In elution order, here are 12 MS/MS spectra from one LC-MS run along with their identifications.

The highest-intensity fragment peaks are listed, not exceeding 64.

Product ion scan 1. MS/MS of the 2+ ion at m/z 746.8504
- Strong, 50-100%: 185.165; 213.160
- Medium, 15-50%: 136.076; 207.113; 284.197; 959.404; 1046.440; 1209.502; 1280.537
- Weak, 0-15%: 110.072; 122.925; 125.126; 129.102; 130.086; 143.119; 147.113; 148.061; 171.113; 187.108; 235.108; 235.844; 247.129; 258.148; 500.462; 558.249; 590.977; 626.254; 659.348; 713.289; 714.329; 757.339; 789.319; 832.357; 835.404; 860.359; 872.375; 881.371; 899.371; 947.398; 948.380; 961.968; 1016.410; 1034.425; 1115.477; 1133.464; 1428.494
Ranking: {"LVAYSSDQAHSSVE": "almost certain, 99%"}
Bonds covered: 8 of 13 | Taxon: Homo sapiens | Measured neutral mass: 1491.686 Da
Interpreted peaks: 148.06 = y1; 247.13 = y2; 558.25 = y5; 872.38 = y8; 959.40 = y9; 1046.44 = y10; 1209.50 = y11; 1280.54 = y12; 213.16 = b2; 284.20 = b3; 185.17 = a2; 143.12 = internal-VA-CO; 171.11 = internal-VA; 187.11 = internal-SV; 207.11 = internal-AY-CO; 235.11 = internal-AY; 110.07 = H immonium; 136.08 = Y immonium

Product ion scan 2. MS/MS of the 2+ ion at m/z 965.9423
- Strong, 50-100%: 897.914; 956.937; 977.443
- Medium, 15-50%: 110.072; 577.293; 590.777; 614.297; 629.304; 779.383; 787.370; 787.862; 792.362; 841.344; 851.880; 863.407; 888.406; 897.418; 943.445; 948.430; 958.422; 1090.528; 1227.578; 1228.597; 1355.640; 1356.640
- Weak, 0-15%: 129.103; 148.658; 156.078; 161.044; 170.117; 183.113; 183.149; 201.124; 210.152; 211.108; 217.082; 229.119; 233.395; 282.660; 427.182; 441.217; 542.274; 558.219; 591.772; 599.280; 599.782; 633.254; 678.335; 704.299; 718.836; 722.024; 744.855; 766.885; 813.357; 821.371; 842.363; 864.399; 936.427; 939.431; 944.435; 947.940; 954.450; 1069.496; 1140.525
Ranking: {"EVESMGAHLNAYSTREH": "almost certain, 99%"}
Bonds covered: 13 of 16 | Taxon: Homo sapiens | Measured neutral mass: 1929.870 Da
Interpreted peaks: 156.08 = y1; 441.22 = y3; 542.27 = y4; 629.30 = y5; 792.36 = y6; 863.41 = y7; 977.44 = y8; 1090.53 = y9; 1227.58 = y10; 614.30 = y10 2+; 1355.64 = y12; 678.34 = y12 2+; 787.37 = y14 2+; 851.88 = y15 2+; 229.12 = b2; 633.25 = b6; 704.30 = b7; 841.34 = b8; 954.45 = b9; 888.41 = b16 2+; 211.11 = b2-H2O; 427.18 = b4-H2O; 558.22 = b5-H2O; 936.43 = b9-H2O; 201.12 = a2; 813.36 = a8; 956.94 = parent-H2O 2+; 217.08 = internal-ES; 110.07 = H immonium; 1356.64 = y12 M+1

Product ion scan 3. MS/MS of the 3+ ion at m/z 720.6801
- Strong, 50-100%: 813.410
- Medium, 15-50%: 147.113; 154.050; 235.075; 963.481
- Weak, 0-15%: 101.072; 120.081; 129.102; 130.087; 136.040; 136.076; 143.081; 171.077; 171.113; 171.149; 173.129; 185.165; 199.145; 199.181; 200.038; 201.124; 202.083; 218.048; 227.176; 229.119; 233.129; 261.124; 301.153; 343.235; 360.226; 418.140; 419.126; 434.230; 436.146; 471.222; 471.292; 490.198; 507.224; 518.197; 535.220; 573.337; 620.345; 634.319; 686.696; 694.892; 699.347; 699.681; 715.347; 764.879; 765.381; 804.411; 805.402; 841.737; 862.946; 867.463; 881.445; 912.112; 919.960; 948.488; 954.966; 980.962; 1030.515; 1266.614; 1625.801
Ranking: {"SM[Oxidation]SNVPYVMNRGSTPYGGVK": "highly likely, 90%"}
Bonds covered: 9 of 19 | Taxon: Homo sapiens | Measured neutral mass: 2159.018 Da
Interpreted peaks: 147.11 = y1; 360.23 = y4; 620.35 = y6; 1266.61 = y12; 764.88 = y14 2+; 1625.80 = y15; 813.41 = y15 2+; 862.95 = y16 2+; 919.96 = y17 2+; 963.48 = y18 2+; 235.08 = b2; 436.15 = b4; 535.22 = b5; 129.10 = y1-H2O; 130.09 = y1-NH3; 804.41 = y15-H2O 2+; 954.97 = y18-NH3 2+; 171.08 = b2-CH4SO; 418.14 = b4-H2O; 419.13 = b4-NH3; 471.22 = b5-CH4SO; 518.20 = b5-NH3; 507.22 = a5; 699.35 = parent-CH4SO 3+; 202.08 = internal-SN; 233.13 = internal-PY-CO; 261.12 = internal-PY; 301.15 = internal-SNV; 136.08 = Y immonium; 699.68 = parent-CH4SO 3+ M+1; 765.38 = y14 2+ M+1

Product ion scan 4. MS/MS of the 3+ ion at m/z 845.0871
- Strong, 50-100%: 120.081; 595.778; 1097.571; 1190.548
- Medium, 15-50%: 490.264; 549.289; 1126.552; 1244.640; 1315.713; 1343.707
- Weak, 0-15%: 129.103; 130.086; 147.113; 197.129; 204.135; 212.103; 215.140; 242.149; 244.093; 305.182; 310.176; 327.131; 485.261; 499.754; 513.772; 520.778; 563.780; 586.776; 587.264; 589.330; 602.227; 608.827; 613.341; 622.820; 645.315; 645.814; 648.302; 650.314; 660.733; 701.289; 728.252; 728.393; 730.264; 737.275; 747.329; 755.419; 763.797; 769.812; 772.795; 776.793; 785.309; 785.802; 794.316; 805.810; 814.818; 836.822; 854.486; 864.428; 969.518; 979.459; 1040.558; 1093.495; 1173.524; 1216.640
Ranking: {"AAVGASRAAVDAGFVPNDM[Oxidation]QVGQTGK": "almost certain, 99%"}
Bonds covered: 17 of 25 | Taxon: Homo sapiens | Measured neutral mass: 2532.239 Da
Interpreted peaks: 147.11 = y1; 204.14 = y2; 305.18 = y3; 490.26 = y5; 589.33 = y6; 864.43 = y8; 979.46 = y9; 1093.50 = y10; 1190.55 = y11; 595.78 = y11 2+; 645.32 = y12 2+; 242.15 = b3; 613.34 = b7; 755.42 = b9; 854.49 = b10; 969.52 = b11; 485.26 = b11 2+; 1040.56 = b12; 520.78 = b12 2+; 1097.57 = b13; 549.29 = b13 2+; 1244.64 = b14; 622.82 = b14 2+; 1343.71 = b15; 129.10 = y1-H2O; 130.09 = y1-NH3; 1126.55 = y11-CH4SO; 1173.52 = y11-NH3; 563.78 = y11-CH4SO 2+; 586.78 = y11-H2O 2+; 587.26 = y11-NH3 2+; 1216.64 = a14; 1315.71 = a15; 197.13 = internal-VP; 212.10 = internal-PN; 244.09 = internal-DAG; 327.13 = internal-PND; 602.23 = internal-PNDM[Oxidation]Q; 701.29 = internal-PNDM[Oxidation]QV; 120.08 = F immonium; 645.81 = y12 2+ M+1

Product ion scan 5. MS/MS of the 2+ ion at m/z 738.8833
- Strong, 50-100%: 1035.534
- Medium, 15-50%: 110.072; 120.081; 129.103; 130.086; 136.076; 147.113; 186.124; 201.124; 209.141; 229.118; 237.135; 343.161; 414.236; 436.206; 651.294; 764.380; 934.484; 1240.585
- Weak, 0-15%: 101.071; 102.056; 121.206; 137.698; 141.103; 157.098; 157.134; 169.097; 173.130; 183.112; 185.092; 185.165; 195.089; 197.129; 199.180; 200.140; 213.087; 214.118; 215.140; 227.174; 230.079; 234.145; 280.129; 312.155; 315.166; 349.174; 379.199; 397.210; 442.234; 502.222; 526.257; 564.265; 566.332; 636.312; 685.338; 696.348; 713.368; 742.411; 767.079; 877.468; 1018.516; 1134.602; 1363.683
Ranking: {"LDNVTGLLSQSDSK": "almost certain, 99%"}
Bonds covered: 13 of 13 | Taxon: Homo sapiens | Measured neutral mass: 1475.752 Da
Interpreted peaks: 147.11 = y1; 234.15 = y2; 349.17 = y3; 436.21 = y4; 564.27 = y5; 651.29 = y6; 764.38 = y7; 877.47 = y8; 934.48 = y9; 1035.53 = y10; 1134.60 = y11; 1363.68 = y13; 229.12 = b2; 343.16 = b3; 442.23 = b4; 129.10 = y1-H2O; 130.09 = y1-NH3; 1018.52 = y10-NH3; 526.26 = b5-NH3; 696.35 = b7-NH3; 201.12 = a2; 315.17 = a3; 414.24 = a4; 186.12 = internal-NV-CO; 199.18 = internal-LL-CO; 214.12 = internal-NV; 227.17 = internal-LL; 230.08 = internal-DN; 101.07 = Q immonium

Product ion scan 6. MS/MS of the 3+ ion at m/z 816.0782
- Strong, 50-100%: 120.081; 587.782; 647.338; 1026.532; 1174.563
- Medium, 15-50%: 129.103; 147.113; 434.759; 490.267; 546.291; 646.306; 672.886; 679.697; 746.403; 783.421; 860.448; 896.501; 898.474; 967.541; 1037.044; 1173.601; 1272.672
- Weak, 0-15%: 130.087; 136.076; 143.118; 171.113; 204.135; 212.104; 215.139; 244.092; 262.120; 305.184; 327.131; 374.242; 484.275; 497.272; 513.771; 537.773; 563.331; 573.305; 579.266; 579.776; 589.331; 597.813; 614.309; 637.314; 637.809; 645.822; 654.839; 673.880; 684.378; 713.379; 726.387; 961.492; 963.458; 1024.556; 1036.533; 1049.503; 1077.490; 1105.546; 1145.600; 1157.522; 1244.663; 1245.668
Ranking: {"AVGASRAAVDAGFVPNDMQVGQTGK": "almost certain, 99%"}
Bonds covered: 13 of 24 | Taxon: Homo sapiens | Measured neutral mass: 2445.213 Da
Interpreted peaks: 147.11 = y1; 204.14 = y2; 305.18 = y3; 490.27 = y5; 589.33 = y6; 963.46 = y9; 1077.49 = y10; 1174.56 = y11; 587.78 = y11 2+; 637.31 = y12 2+; 171.11 = b2; 684.38 = b8; 898.47 = b10; 1026.53 = b12; 513.77 = b12 2+; 1173.60 = b13; 1272.67 = b14; 129.10 = y1-H2O; 130.09 = y1-NH3; 1157.52 = y11-NH3; 579.27 = y11-NH3 2+; 143.12 = a2; 1145.60 = a13; 212.10 = internal-PN; 244.09 = internal-DAG; 327.13 = internal-PND; 120.08 = F immonium

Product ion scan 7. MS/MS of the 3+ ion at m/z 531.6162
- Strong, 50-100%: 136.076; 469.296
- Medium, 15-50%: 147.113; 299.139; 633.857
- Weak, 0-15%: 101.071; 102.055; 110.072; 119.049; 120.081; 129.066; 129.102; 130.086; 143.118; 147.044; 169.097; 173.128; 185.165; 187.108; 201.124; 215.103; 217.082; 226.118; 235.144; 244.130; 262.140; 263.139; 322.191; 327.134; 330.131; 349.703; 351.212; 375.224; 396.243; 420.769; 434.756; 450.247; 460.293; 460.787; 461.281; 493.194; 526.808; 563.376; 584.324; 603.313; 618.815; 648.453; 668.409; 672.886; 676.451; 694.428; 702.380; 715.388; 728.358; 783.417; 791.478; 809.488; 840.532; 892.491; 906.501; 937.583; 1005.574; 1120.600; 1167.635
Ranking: {"YYVDDPPRIVLDK": "almost certain, 99%"}
Bonds covered: 9 of 12 | Taxon: Homo sapiens | Measured neutral mass: 1591.827 Da
Interpreted peaks: 147.11 = y1; 262.14 = y2; 375.22 = y3; 840.53 = y7; 420.77 = y7 2+; 937.58 = y8; 469.30 = y8 2+; 526.81 = y9 2+; 1167.64 = y10; 584.32 = y10 2+; 633.86 = y11 2+; 715.39 = y12 2+; 327.13 = b2; 129.10 = y1-H2O; 130.09 = y1-NH3; 244.13 = y2-H2O; 460.29 = y8-H2O 2+; 460.79 = y8-NH3 2+; 299.14 = a2; 187.11 = internal-VD-CO; 215.10 = internal-VD; 235.14 = internal-YV-CO; 263.14 = internal-YV; 330.13 = internal-VDD; 351.21 = internal-PPR; 493.19 = internal-YVDD; 676.45 = internal-PPRIVL; 694.43 = internal-PRIVLD; 136.08 = Y immonium

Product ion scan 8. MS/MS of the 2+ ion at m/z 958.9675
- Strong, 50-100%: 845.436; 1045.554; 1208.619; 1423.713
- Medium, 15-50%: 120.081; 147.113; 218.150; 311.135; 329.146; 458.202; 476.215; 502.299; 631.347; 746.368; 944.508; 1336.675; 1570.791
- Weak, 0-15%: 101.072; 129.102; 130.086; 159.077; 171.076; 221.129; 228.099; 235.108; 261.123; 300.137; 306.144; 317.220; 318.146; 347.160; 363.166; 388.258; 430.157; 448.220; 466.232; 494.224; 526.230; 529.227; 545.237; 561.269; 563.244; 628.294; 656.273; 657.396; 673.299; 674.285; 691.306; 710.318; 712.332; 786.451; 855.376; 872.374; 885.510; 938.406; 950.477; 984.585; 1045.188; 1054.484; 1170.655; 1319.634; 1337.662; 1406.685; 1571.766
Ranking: {"GTSTFSQYTVVDENAVAK": "almost certain, 99%"}
Bonds covered: 15 of 17 | Taxon: Homo sapiens | Measured neutral mass: 1915.920 Da
Interpreted peaks: 147.11 = y1; 218.15 = y2; 317.22 = y3; 388.26 = y4; 502.30 = y5; 631.35 = y6; 746.37 = y7; 845.44 = y8; 944.51 = y9; 1045.55 = y10; 1208.62 = y11; 1336.68 = y12; 1423.71 = y13; 1570.79 = y14; 159.08 = b2; 347.16 = b4; 494.22 = b5; 872.37 = b8; 129.10 = y1-H2O; 130.09 = y1-NH3; 1319.63 = y12-NH3; 1406.69 = y13-NH3; 228.10 = b3-H2O; 329.15 = b4-H2O; 476.22 = b5-H2O; 563.24 = b6-H2O; 691.31 = b7-H2O; 1054.48 = b10-H2O; 466.23 = a5; 235.11 = internal-FS; 363.17 = internal-FSQ; 430.16 = internal-DENA; 526.23 = internal-FSQY; 101.07 = Q immonium; 120.08 = F immonium

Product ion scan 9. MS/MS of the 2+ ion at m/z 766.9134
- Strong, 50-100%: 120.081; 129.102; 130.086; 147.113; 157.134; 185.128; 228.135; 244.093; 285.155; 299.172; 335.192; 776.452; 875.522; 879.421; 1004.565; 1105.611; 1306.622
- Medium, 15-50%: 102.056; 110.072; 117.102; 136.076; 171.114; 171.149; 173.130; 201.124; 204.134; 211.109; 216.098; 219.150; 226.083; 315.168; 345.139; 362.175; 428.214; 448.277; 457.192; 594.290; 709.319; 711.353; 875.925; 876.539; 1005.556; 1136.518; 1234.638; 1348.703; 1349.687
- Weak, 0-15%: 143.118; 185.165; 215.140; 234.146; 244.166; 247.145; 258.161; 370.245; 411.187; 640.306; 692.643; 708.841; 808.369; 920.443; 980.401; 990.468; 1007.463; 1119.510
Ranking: {"ALNETEVTNIITSK": "almost certain, 99%"}
Bonds covered: 10 of 13 | Taxon: Homo sapiens | Measured neutral mass: 1531.812 Da
Interpreted peaks: 147.11 = y1; 234.15 = y2; 335.19 = y3; 448.28 = y4; 776.45 = y7; 875.52 = y8; 1004.57 = y9; 1105.61 = y10; 1234.64 = y11; 1348.70 = y12; 185.13 = b2; 299.17 = b3; 428.21 = b4; 129.10 = y1-H2O; 130.09 = y1-NH3; 411.19 = b4-NH3; 157.13 = a2; 315.17 = internal-VTN; 345.14 = internal-NET; 102.06 = E immonium

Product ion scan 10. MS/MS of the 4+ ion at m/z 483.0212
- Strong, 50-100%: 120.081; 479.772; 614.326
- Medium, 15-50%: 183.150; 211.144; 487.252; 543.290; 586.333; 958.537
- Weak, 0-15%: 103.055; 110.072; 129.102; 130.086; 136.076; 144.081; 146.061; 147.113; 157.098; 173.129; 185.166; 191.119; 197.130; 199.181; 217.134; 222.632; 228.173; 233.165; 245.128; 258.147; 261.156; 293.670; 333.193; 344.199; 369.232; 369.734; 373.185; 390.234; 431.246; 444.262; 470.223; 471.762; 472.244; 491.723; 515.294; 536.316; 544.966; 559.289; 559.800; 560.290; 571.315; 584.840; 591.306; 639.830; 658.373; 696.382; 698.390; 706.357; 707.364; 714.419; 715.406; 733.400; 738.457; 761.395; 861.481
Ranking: {"SREVAAFPLPFVKPENK": "almost certain, 99%"}
Bonds covered: 11 of 16 | Taxon: Homo sapiens | Measured neutral mass: 1928.056 Da
Interpreted peaks: 147.11 = y1; 261.16 = y2; 487.25 = y4; 714.42 = y6; 861.48 = y7; 431.25 = y7 2+; 958.54 = y8; 479.77 = y8 2+; 536.32 = y9 2+; 584.84 = y10 2+; 390.23 = y10 3+; 658.37 = y11 2+; 373.19 = b3; 543.29 = b5; 614.33 = b6; 761.40 = b7; 129.10 = y1-H2O; 130.09 = y1-NH3; 470.22 = y4-NH3; 515.29 = a5; 586.33 = a6; 733.40 = a7; 183.15 = internal-PL-CO; 211.14 = internal-PL; 217.13 = internal-FP-CO; 228.17 = internal-VK; 245.13 = internal-FP; 344.20 = internal-PFV; 698.39 = internal-PFVKPE; 120.08 = F immonium

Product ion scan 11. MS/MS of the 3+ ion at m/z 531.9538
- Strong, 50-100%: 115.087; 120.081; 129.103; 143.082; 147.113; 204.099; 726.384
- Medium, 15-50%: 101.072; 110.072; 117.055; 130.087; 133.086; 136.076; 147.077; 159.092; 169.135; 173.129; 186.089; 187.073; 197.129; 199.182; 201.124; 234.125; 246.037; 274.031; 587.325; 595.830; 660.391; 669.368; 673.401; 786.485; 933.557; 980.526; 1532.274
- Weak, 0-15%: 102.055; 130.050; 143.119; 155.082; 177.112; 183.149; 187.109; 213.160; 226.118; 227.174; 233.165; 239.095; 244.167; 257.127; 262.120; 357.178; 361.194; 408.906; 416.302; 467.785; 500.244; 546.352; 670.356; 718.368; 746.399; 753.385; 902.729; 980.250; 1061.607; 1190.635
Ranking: {"AANFEQFLQERIK": "almost certain, 99%"}
Bonds covered: 9 of 12 | Taxon: Homo sapiens | Measured neutral mass: 1592.840 Da
Interpreted peaks: 147.11 = y1; 416.30 = y3; 673.40 = y5; 786.49 = y6; 933.56 = y7; 1061.61 = y8; 1190.64 = y9; 595.83 = y9 2+; 669.37 = y10 2+; 726.38 = y11 2+; 143.08 = b2; 257.13 = b3; 129.10 = y1-H2O; 130.09 = y1-NH3; 587.33 = y9-NH3 2+; 753.39 = y12-NH3 2+; 115.09 = a2; 101.07 = Q immonium; 102.06 = E immonium; 120.08 = F immonium

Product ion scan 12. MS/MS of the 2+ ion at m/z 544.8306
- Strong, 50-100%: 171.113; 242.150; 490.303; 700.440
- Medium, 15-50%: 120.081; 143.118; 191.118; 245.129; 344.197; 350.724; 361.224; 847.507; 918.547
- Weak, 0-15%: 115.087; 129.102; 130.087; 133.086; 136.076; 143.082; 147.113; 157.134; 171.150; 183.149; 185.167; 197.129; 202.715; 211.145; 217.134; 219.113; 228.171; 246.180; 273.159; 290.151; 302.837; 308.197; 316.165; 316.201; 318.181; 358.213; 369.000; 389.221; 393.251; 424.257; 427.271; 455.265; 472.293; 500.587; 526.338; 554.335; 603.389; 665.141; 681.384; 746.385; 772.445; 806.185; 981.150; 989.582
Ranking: {"VAAFPLPFVK": "almost certain, 99%"}
Bonds covered: 9 of 9 | Taxon: Homo sapiens | Measured neutral mass: 1087.647 Da
Interpreted peaks: 147.11 = y1; 246.18 = y2; 393.25 = y3; 490.30 = y4; 603.39 = y5; 700.44 = y6; 350.72 = y6 2+; 847.51 = y7; 424.26 = y7 2+; 918.55 = y8; 989.58 = y9; 171.11 = b2; 242.15 = b3; 389.22 = b4; 129.10 = y1-H2O; 130.09 = y1-NH3; 228.17 = y2-H2O; 472.29 = y4-H2O; 143.12 = a2; 361.22 = a4; 115.09 = internal-AA-CO; 143.08 = internal-AA; 183.15 = internal-PL-CO; 191.12 = internal-AF-CO; 211.15 = internal-PL; 217.13 = internal-FP-CO; 219.11 = internal-AF; 245.13 = internal-FP; 290.15 = internal-AAF; 308.20 = internal-PLP; 316.17 = internal-AFP; 344.20 = internal-PFV; 358.21 = internal-FPL; 455.27 = internal-FPLP; 554.34 = internal-PLPFV; 120.08 = F immonium

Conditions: Organism: Homo sapiens. Conditions of this sample: method: Q Exactive, LC-MS/MS. Fragmentation: HCD.